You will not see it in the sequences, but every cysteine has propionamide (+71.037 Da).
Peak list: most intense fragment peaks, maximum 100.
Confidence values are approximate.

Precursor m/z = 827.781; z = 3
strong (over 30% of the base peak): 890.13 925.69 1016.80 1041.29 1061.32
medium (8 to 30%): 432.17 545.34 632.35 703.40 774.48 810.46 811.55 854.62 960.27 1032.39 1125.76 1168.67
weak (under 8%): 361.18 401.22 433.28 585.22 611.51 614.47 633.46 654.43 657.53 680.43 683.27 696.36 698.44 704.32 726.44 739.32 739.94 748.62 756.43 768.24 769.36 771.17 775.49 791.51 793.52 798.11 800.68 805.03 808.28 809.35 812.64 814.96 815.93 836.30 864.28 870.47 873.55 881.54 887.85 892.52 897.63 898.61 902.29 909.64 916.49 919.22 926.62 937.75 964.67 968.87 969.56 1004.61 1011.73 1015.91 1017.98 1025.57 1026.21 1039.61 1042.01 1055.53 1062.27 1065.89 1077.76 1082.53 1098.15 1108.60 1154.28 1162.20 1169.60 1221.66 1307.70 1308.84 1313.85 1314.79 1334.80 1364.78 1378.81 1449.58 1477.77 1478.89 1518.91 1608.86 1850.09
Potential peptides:
1. SAEIPSLIDELPVLMVAASLAEGR (prob. 99%)
Mods: none
Share of listed intensity explained: 76%
Cleavages seen: 16 of 23
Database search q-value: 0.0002
Measured neutral mass: 2480.321 Da
Order not shown by the fragments: S1-I4, P5-L7, D9-E10, P12-V13
Identified fragments:
y(3)	361.18
y(4)	432.17
y(5)	545.34
y(6)	632.35
y(7)	703.40
y(8)	774.48
y(9)	873.55
y(10)	1004.61
y(13)	1313.85
y(17)^2+	892.52
y(20)^2+	1041.29
b(4)	401.22
b(7)	698.44
b(8)	811.55
b(10)	1055.53
b(11)	1168.67
b(13)	1364.78
b(14)	1477.77
b(15)	1608.86
b(15)^2+	805.03
b(16)^2+	854.62
b(17)^2+	890.13
b(18)	1850.09
b(18)^2+	925.69
b(20)^2+	1025.57
b(21)^2+	1061.32
b(22)^2+	1125.76
b(23)^2+	1154.28
y(8)-18	756.43
b(7)-18	680.43
b(8)-18	793.52
b(19)-18^2+	960.27
b(20)-18^2+	1016.80
y(20)-18^2+ or y(20)-17^2+	1032.39
y(4) M+1	433.28
y(7) M+1	704.32
y(8) M+1	775.49
b(8) M+1	812.64
b(11) M+1	1169.60
y(13) M+1	1314.79
b(14) M+1	1478.89

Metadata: Recorded for this sample: run type: fraction series; organism: Methanosaeta and Candidatus Velamenicoccus archaeovorus (enrichment culture); material: cells; medium: methanogenic medium with limonene as carbon source; extract: 10 000 S pellet (10kS cells); fraction: gel slice 02. Protease: trypsin. Fragmentation: CID; instrument: LTQ Orbitrap Velos. Low-resolution MS/MS; allow 0.5 m/z on fragment masses.